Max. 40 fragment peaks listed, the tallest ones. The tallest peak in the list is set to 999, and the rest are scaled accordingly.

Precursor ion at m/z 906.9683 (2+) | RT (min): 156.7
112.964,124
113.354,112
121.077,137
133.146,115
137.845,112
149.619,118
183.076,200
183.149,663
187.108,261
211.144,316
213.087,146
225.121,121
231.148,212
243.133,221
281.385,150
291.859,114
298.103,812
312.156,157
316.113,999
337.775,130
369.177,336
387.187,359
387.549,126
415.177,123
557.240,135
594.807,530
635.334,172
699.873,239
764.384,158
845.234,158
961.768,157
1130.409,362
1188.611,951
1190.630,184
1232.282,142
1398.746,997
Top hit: EADVPLPDVIESGISSGK
Match probability: 0.90
Elemental formula: C78H129N19O30
Mass error: +3.7 ppm
Backbone bonds with an ion: 5 of 17
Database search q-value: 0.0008
Source protein: Acetolactate synthase (LOC112287673, A0A2K1K012)
Position in protein: 111-128
Peak annotations:
635.334 y7
764.384 y8
1188.611 y12
594.807 y12^2
1398.746 y14
699.873 y14^2
316.113 b3
415.177 b4
187.108 y2-17
183.076 b2-18
298.103 b3-18
387.187 a4
183.149 int PL-28
211.144 int PL
213.087 int PD
225.121 int IE-18
243.133 int IE
312.156 int DVP

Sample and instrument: The sample comes from Physcomitrium patens. Sample details: material: protonema; treatment: low light; mixed genotypes: wild type background (plastid roGFP2 sensor line) and gr1 knockout. The digesting enzyme was trypsin. MS/MS on Q Exactive, fragmentation by HCD.